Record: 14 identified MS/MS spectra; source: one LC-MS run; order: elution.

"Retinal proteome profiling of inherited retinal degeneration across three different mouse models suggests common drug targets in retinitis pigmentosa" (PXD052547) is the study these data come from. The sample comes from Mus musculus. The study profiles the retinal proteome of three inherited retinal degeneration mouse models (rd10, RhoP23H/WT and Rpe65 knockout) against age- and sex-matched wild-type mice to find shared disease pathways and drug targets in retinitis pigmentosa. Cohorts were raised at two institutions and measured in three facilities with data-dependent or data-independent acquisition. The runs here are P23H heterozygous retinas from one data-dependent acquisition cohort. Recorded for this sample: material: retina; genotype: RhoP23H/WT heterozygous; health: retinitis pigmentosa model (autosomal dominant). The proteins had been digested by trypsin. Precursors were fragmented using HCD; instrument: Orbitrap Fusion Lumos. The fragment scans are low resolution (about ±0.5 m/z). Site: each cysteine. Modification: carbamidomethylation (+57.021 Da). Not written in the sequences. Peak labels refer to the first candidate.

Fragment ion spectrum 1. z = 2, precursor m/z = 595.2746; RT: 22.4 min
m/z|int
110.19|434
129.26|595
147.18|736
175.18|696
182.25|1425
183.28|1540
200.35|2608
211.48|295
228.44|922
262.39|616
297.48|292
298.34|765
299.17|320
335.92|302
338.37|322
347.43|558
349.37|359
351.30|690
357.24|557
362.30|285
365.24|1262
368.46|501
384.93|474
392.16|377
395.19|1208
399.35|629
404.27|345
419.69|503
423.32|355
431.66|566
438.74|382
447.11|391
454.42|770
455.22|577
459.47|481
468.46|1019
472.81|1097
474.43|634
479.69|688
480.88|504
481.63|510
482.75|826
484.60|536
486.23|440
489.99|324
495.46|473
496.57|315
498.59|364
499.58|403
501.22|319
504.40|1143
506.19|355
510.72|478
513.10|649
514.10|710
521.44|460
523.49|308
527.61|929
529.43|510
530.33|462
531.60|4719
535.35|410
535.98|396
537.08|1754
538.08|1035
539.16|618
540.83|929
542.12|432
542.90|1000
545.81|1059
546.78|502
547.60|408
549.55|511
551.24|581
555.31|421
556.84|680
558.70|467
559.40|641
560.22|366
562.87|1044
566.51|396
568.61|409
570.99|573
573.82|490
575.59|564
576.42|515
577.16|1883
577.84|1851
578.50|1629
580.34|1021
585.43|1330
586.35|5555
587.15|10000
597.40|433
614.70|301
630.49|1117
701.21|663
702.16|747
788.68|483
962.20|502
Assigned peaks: y1 +R (175.18) | y3 +HS (399.35) | y5 +AC (630.49) | y10++ (531.60) | y9-H2O++ (472.81) | precursor-H2O++ (586.35) | precursor-NH3++ (587.15) | immonium H (110.19)
Best match: QVSSSAACHSR (prob. 0.99)
Formula: C45H76N18O18S
Theoretical neutral mass: 1188.5306 Da
Observed mass: 1188.535 Da
Order not fixed by the main ion series: V2-A6, A7-C8, H9-S10

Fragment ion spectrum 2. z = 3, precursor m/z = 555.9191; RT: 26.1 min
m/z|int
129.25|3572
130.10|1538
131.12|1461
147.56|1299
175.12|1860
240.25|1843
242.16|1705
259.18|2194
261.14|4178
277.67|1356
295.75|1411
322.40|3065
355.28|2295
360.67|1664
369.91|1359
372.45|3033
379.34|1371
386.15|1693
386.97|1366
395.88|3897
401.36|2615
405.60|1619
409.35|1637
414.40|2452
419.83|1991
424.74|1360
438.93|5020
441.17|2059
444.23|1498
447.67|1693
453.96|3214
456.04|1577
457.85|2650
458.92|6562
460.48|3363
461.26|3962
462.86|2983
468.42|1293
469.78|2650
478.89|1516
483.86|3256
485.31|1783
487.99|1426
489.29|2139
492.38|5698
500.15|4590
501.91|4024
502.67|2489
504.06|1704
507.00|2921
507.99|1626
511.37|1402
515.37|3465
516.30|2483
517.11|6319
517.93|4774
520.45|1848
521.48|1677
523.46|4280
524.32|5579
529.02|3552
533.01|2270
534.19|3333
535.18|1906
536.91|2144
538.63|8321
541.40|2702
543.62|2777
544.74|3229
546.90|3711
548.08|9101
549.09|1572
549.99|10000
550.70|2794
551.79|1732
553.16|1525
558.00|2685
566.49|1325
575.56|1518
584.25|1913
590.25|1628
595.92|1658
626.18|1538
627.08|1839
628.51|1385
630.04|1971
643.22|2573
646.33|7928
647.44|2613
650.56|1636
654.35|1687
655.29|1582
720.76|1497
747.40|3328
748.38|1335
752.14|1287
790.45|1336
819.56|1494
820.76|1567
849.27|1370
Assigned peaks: y2 +NK (261.14) | y5 +EQQ (646.33) | y6 +T (747.40) | y7++ +E (438.93) | b2++ +KQ (129.25) | b3 +E (386.15) | b4 +E (515.37) | b5 +Q (643.22) | b5++ (322.40) | b6 +M[Oxidation] (790.45) | b6++ (395.88) | b7++ +E (460.48) | precursor-H2O+++ (549.99) | y5 iso1 (647.44) | y6 iso1 (748.38)
Best match: KQEEQM[Oxidation]ETEQQNK (prob. 0.99)
Formula: C65H108N20O29S
Theoretical neutral mass: 1664.7312 Da
Observed mass: 1664.735 Da
Order not fixed by the main ion series: K1-Q2, E9-Q11, N12-K13

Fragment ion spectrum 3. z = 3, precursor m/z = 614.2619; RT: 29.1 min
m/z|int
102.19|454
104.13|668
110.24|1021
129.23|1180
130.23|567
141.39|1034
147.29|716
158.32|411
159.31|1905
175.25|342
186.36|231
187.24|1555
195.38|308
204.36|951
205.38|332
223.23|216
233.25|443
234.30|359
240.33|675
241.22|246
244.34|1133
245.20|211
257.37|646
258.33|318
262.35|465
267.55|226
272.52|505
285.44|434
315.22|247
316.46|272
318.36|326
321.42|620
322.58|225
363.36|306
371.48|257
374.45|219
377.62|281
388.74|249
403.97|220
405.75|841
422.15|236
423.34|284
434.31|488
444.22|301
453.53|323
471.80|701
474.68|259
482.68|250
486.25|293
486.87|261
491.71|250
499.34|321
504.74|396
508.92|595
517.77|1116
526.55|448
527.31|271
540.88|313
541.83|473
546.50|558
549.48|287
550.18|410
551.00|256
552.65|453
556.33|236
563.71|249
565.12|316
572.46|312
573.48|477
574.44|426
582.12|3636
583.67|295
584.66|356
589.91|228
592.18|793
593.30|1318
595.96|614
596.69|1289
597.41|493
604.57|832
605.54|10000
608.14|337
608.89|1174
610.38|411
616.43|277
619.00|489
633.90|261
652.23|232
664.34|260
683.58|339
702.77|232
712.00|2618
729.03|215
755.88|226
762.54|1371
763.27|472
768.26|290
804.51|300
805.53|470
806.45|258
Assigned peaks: y1 +K (147.29) | y2 +G (204.36) | y4 +TE (434.31) | y13++ (712.00) | y14++ +T (762.54) | b2 +GE (187.24) | b3 +M (318.36) | b6 +TGE (605.54) | y1-H2O (129.23) | a2 (159.31) | immonium M (104.13)
Best match: GEMTGEEGEKETETEGK (prob. 0.99)
Formula: C72H117N19O35S
Theoretical neutral mass: 1839.7680 Da
Observed mass: 1839.764 Da
Order not fixed by the main ion series: G1-E2, G5-E6, E7-E13, T14-E15

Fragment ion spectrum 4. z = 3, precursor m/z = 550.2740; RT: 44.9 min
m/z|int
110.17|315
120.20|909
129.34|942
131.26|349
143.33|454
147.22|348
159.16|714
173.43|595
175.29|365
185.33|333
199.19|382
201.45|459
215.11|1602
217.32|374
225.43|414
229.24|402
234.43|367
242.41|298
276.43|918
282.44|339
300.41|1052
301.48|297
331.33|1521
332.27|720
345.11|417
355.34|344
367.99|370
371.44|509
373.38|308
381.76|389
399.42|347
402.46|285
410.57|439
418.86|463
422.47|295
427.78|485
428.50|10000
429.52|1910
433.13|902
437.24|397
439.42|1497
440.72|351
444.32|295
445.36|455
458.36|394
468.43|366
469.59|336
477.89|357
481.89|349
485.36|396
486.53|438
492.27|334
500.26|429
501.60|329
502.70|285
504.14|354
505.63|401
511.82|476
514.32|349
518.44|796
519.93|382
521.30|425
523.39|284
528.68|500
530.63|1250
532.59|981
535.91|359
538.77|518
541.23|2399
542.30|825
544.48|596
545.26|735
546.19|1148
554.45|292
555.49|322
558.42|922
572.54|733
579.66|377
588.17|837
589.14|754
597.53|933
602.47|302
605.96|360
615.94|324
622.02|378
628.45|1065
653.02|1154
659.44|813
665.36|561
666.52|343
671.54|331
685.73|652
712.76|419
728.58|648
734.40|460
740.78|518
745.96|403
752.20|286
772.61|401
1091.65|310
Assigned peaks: y1 +K (147.22) | y3 +PS (331.33) | y4 +P (428.50) | y4++ (215.11) | y5 +I (541.23) | y6 +S (628.45) | b2 +FK (276.43) | b4 +LE (518.44) | b6 +SE (734.40) | y1-H2O (129.34) | immonium F (120.20) | y4 iso1 (429.52) | y5 iso1 (542.30)
Best match: FKLESEDGDSIPPSK (prob. 0.99)
Formula: C72H113N17O27
Theoretical neutral mass: 1647.7992 Da
Observed mass: 1647.800 Da
Order not fixed by the main ion series: F1-K2, L3-E4, S5-E6, D7-D9, P13-S14

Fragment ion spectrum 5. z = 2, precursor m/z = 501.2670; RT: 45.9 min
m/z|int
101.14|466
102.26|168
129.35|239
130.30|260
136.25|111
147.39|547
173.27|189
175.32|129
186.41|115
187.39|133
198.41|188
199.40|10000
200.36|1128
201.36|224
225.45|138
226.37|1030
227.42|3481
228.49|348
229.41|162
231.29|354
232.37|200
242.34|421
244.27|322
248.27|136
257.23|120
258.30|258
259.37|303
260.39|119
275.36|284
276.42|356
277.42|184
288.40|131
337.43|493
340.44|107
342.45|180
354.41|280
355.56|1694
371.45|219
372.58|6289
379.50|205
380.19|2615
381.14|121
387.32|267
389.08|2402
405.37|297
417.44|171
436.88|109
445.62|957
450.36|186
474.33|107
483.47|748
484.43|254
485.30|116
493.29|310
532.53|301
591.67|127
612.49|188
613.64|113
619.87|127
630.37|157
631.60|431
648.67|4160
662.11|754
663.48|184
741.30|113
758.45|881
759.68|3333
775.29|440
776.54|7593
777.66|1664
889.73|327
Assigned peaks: y1 +K (147.39) | y2 +P (244.27) | y3 +Q (372.58) | b4 (389.08) | b7 +LQQ (758.45) | y1-H2O (129.35) | y1-NH3 (130.30) | y2-H2O (226.37) | y3-H2O (354.41) | y4-NH3 (483.47) | b3-H2O (242.34)
Best match: TASELQQPK (prob. 0.98)
Formula: C42H72N12O16
Theoretical neutral mass: 1000.5189 Da
Observed mass: 1000.519 Da
Order not fixed by the main ion series: T1-E4, L5-Q6

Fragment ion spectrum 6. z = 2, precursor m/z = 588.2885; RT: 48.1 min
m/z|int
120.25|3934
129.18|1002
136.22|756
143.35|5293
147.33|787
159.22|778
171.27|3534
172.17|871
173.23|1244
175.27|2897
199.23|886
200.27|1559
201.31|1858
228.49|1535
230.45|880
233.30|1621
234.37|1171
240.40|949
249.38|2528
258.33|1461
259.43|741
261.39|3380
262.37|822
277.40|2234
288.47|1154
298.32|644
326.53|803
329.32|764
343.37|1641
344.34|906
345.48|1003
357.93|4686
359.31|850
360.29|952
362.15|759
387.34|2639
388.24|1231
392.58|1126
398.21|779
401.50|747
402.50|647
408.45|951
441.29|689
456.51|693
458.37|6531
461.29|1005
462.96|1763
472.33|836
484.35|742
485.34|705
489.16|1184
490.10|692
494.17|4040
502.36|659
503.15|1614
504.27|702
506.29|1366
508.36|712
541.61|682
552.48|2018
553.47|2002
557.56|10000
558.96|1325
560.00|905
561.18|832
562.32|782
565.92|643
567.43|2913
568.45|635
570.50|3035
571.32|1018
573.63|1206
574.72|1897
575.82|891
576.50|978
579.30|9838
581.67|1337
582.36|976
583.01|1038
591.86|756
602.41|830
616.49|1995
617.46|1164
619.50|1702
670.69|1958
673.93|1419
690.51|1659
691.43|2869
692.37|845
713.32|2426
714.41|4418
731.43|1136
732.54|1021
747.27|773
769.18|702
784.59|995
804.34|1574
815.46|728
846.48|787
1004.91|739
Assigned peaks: y1 +R (175.27) | y3 +PD (387.34) | y4 +A (458.37) | y5 +V (557.56) | y6 +L (670.69) | y7 +N (784.59) | b2 +FE (277.40) | b4 +DN (506.29) | b5 +L (619.50) | b5-NH3 (602.41) | a2 (249.38) | precursor-H2O++ (579.30)
Best match: FEDNLVAPDR (prob. 0.99)
Formula: C51H78N14O18
Theoretical neutral mass: 1174.5619 Da
Observed mass: 1174.562 Da
Order not fixed by the main ion series: F1-E2, P8-D9

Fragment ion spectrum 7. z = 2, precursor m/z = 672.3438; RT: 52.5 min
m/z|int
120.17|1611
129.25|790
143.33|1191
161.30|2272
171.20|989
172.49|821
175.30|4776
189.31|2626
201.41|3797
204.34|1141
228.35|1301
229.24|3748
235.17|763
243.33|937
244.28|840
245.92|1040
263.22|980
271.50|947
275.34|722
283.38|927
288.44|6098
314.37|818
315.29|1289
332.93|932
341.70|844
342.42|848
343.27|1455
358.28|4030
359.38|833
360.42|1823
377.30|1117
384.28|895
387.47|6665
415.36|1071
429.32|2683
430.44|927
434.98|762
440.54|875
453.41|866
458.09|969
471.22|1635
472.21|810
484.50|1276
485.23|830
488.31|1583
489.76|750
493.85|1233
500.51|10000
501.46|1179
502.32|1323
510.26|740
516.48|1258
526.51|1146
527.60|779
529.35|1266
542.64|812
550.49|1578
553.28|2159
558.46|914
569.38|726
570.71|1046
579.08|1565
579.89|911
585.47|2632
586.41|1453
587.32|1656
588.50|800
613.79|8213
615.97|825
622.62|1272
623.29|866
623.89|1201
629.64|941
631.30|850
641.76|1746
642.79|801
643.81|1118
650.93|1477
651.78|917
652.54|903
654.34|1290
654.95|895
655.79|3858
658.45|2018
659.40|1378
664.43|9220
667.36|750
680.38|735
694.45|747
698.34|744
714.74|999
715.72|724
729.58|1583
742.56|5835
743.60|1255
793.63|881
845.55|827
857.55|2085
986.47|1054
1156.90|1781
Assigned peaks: y2 +GK (204.34) | y3 +A (275.34) | y5 +LQ (516.48) | y7 +AA (658.45) | y8 +A (729.58) | y11++ +AAD (493.85) | y12++ +E (558.46) | b2 +DL (229.24) | b3 +E (358.28) | b4 +A (429.32) | b5 +A (500.51) | y1-H2O (129.25) | y6-H2O (569.38) | a2 (201.41) | y6 or a6 (587.32) | b3 iso1 (359.38) | b4 iso1 (430.44) | b5 iso1 (501.46)
Best match: DLEAADAAALQAGK (prob. 0.99)
Formula: C56H94N16O22
Theoretical neutral mass: 1342.6729 Da
Observed mass: 1342.673 Da
Order not fixed by the main ion series: D1-L2, L10-Q11, G13-K14

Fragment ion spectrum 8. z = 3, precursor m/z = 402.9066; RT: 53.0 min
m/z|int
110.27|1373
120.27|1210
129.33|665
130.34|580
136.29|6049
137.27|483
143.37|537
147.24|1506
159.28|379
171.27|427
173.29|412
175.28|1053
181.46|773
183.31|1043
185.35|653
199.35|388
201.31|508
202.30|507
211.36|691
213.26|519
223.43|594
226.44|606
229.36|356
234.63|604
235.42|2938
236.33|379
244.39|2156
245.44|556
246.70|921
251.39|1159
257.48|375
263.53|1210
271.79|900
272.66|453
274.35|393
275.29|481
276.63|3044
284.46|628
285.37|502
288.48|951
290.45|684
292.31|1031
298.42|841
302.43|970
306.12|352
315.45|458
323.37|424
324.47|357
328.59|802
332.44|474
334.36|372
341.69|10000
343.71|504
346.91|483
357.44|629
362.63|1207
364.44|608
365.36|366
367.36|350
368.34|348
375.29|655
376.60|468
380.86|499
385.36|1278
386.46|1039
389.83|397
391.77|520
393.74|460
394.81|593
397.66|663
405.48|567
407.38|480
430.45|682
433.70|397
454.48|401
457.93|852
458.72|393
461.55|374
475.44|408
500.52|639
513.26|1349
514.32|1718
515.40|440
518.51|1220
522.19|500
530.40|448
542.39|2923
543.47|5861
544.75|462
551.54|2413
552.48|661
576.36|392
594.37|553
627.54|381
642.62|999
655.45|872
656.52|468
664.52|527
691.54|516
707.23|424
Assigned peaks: y1 +K (147.24) | y2 +P (244.39) | y4 +LP (454.48) | y5 +P (551.54) | y5++ (276.63) | y6 +I (664.52) | y8++ +IH (457.93) | b2 +YQ (292.31) | b4 +IH (542.39) | b4++ (271.79) | b5 +I (655.45) | b5++ (328.59) | immonium H (110.27) | immonium Y (136.29) | y5 iso1 (552.48) | b5 iso1 (656.52)
Best match: YQIHIPLPPK selected as M+1 (prob. 0.90); QDVSIIPPLPK (prob. 0.05)
More than one sequence is compatible with the scan.
Formula: C59H92N14O13
Theoretical neutral mass: 1204.6968 Da
Observed mass: 1205.698 Da (M+1 peak)
Order not fixed by the main ion series: Y1-Q2, I3-H4, L7-P8

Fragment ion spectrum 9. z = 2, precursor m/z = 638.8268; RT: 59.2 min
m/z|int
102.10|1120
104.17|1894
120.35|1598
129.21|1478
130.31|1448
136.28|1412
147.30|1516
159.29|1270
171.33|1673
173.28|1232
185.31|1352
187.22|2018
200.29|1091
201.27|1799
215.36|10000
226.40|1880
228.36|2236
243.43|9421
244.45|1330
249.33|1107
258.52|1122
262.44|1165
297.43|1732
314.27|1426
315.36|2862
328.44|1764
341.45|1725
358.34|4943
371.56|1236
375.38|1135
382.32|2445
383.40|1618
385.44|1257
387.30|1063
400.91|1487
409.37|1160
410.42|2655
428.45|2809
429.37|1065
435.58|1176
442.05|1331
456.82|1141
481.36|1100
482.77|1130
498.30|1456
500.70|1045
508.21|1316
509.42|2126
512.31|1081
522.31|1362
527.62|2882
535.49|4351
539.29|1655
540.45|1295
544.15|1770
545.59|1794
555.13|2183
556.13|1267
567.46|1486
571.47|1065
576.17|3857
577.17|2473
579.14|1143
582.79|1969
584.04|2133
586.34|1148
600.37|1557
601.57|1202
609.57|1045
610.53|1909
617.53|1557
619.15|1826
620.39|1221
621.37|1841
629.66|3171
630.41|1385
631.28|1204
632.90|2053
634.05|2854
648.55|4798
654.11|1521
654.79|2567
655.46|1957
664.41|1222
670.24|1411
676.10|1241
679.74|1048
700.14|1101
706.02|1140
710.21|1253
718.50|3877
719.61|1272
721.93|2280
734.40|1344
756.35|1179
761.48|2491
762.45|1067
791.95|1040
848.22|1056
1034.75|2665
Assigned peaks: y1 +K (147.30) | y2 +D (262.44) | y3 +L (375.38) | y4 +C (535.49) | y5 +L (648.55) | y9 (1034.75) | b2 +LE (243.43) | b3 +D (358.34) | b4 +A (429.37) | a2 (215.36)
Best match: LEDASILCLDK (prob. 0.99)
Formula: C54H93N13O20S
Theoretical neutral mass: 1275.6381 Da
Observed mass: 1275.639 Da
Order not fixed by the main ion series: L1-E2, S5-I6

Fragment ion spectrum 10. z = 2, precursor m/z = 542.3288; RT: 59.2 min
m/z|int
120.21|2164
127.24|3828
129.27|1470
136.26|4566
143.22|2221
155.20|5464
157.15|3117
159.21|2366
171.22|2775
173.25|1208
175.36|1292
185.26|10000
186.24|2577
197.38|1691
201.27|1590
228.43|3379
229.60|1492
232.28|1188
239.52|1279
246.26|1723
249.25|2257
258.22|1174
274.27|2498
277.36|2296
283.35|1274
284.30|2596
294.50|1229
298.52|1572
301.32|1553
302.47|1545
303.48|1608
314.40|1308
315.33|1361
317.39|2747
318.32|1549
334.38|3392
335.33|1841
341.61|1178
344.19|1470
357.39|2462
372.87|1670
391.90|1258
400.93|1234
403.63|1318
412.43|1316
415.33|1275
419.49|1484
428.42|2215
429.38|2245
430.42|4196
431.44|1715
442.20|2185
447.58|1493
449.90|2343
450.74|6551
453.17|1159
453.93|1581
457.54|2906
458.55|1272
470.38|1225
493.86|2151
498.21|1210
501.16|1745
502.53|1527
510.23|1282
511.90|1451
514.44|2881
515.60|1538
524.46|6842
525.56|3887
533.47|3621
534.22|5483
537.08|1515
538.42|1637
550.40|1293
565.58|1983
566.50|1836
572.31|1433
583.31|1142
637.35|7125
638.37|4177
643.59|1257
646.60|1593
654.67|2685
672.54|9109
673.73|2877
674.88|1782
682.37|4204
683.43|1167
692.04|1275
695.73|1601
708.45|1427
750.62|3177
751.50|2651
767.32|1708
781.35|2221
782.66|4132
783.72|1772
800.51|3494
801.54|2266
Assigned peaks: y2 +AR (246.26) | y3 +A (317.39) | y4 +L (430.42) | y6 +EI (672.54) | y7 +Q (800.51) | b2 +LA (185.26) | b3 +V (284.30) | b4 +Q (412.43) | a2 or y1-H2O (157.15) | precursor-H2O++ (533.47) | y6 iso1 (673.73) | y7 iso1 (801.54)
Best match: LAVQEILAAR (prob. 0.99)
Formula: C48H86N14O14
Theoretical neutral mass: 1082.6448 Da
Observed mass: 1082.643 Da
Order not fixed by the main ion series: L1-A2, E5-I6, A9-R10

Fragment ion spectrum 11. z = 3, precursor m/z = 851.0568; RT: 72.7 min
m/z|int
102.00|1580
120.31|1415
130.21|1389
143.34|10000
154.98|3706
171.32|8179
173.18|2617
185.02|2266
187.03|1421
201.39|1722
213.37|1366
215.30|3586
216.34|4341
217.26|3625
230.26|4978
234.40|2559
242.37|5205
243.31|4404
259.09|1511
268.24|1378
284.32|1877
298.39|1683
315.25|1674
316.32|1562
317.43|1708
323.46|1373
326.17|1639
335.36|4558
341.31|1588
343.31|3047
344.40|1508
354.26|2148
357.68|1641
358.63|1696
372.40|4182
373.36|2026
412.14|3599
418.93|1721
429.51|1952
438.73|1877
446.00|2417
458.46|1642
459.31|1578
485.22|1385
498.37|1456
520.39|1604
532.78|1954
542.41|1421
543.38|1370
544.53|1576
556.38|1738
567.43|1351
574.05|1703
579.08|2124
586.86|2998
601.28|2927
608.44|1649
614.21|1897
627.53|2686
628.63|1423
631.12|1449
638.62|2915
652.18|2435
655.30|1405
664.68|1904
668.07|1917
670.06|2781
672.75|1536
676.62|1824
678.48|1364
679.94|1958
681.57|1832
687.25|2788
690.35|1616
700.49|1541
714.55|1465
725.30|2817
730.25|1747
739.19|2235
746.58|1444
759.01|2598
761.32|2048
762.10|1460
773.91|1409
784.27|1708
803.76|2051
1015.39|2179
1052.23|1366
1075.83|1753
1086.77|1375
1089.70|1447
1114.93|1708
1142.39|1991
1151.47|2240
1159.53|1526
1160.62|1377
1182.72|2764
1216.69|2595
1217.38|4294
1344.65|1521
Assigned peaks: y2 +QS (234.40) | y3 +T (335.36) | b2 +AV (171.32) | b3 +A (242.37) | b4 +T (343.31) | b11 (1086.77) | b12++ +E (608.44) | b14++ +EF (746.58) | a2 (143.34) | immonium F (120.31)
Best match: AVATSSEDIVIEEFMQHNSQTQS (prob. 0.90)
Formula: C106H167N29O42S
Theoretical neutral mass: 2550.1544 Da
Observed mass: 2550.149 Da
Order not fixed by the main ion series: A1-V2, S5-I11, E13-F14, M15-Q20, Q22-S23

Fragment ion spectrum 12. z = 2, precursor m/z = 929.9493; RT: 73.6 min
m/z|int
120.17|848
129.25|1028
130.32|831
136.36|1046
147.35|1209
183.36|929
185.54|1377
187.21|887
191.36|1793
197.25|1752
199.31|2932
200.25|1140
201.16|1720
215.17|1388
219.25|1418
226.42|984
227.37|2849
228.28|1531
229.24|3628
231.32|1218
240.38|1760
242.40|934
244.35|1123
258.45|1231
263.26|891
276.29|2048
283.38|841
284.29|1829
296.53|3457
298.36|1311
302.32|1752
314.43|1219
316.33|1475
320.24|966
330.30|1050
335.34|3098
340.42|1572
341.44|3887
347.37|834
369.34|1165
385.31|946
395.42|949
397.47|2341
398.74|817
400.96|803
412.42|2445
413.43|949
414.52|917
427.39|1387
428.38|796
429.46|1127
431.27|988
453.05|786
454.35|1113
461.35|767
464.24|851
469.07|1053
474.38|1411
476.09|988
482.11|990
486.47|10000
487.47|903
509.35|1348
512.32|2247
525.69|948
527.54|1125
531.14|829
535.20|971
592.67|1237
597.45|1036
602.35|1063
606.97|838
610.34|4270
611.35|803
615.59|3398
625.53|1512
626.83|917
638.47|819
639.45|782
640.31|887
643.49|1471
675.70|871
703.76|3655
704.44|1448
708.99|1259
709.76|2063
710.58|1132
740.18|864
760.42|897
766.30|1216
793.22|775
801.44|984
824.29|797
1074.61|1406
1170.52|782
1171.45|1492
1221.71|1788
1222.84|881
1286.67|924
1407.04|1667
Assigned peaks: y2 +CR (335.34) | y4 +CD (610.34) | y9 (1221.71) | b2 +LI (227.37) | b3 +L (340.42) | b4 +G (397.47) | b6 +LQ (638.47) | a2 (199.31) | y4 iso1 (611.35) | y9 iso1 (1222.84)
Best match: LILGLQDNPWVCDCR (prob. 0.90)
Formula: C80H127N23O24S2
Theoretical neutral mass: 1857.8866 Da
Observed mass: 1857.884 Da
Order not fixed by the main ion series: L5-Q6, D7-V11, C12-D13, C14-R15

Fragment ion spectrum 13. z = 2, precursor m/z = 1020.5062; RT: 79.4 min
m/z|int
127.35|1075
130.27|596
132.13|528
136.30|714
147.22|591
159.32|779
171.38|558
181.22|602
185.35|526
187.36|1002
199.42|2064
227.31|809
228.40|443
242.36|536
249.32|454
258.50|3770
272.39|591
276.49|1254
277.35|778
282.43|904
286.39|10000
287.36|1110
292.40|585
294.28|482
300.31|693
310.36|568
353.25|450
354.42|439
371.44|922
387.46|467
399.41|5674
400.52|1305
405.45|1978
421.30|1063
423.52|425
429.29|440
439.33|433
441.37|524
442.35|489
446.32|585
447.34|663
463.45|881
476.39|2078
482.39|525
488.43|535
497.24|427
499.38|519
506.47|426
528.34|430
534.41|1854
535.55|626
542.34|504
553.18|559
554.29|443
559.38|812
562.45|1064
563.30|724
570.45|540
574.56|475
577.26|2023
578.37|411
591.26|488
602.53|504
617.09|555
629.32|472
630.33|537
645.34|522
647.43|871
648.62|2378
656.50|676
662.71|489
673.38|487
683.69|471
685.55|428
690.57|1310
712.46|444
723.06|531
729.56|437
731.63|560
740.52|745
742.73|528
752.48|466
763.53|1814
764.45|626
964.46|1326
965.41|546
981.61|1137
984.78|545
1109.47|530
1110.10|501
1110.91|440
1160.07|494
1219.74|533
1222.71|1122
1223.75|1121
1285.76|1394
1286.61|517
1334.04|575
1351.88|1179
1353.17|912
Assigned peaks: y1 +K (147.22) | y2 +E (276.49) | y3 +E (405.45) | y4 +A (476.39) | y6 +AT (648.62) | b2 +VW (286.39) | b3 +L (399.41) | b4 +Y (562.45) | b5 +Q (690.57) | y1-NH3 (130.27) | y3-H2O (387.46) | y5-H2O (559.38) | a2 (258.50) | a3 (371.44) | a4 (534.41) | immonium Y (136.30) | immonium W (159.32) | b3 iso1 (400.52)
Best match: VWLYQELQAFNATAEEK (prob. 0.99)
Formula: C94H138N22O29
Theoretical neutral mass: 2039.0000 Da
Observed mass: 2038.998 Da
Order not fixed by the main ion series: V1-W2, E6-N11, A12-T13

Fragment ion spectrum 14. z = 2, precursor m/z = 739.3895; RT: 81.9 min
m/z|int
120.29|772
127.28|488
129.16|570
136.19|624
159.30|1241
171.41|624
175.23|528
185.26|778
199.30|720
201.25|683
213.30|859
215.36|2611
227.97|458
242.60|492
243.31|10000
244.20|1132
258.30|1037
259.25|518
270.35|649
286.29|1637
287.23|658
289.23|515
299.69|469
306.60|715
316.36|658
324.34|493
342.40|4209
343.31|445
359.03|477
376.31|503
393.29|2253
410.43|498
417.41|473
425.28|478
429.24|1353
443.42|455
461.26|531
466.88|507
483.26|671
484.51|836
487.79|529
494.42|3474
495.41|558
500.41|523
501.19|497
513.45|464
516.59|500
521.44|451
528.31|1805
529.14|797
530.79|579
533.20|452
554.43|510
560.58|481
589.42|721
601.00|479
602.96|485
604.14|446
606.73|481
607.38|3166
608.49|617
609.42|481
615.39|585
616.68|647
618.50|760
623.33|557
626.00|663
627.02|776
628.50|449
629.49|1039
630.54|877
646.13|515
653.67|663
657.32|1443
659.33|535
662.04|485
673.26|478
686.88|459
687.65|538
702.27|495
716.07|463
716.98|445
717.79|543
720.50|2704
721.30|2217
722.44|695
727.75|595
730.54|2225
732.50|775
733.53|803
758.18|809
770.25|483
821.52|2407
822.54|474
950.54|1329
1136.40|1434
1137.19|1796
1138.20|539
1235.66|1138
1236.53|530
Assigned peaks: y1 +R (175.23) | y3 +SM (393.29) | y4 +T (494.42) | y5 +L (607.38) | y6 +L (720.50) | y7 +T (821.52) | y8 +E (950.54) | y10 +VW (1235.66) | b2 +LE (243.31) | b3 +V (342.40) | b4 +W (528.31) | b5 +E (657.32) | y2-NH3 (289.23) | y3-NH3 (376.31) | y5-H2O (589.42) | b3-H2O (324.34) | a4 (500.41) | a5 (629.49) | precursor-H2O++ (730.54) | immonium W (159.30) | y4 iso1 (495.41) | b4 iso1 (529.14) | y5 iso1 (608.49) | y7 iso1 (822.54) | y10 iso1 (1236.53)
Best match: LEVWETLLTSMR (prob. 0.99)
Formula: C66H108N16O20S
Theoretical neutral mass: 1476.7647 Da
Observed mass: 1476.764 Da
Order not fixed by the main ion series: L1-E2, S10-M11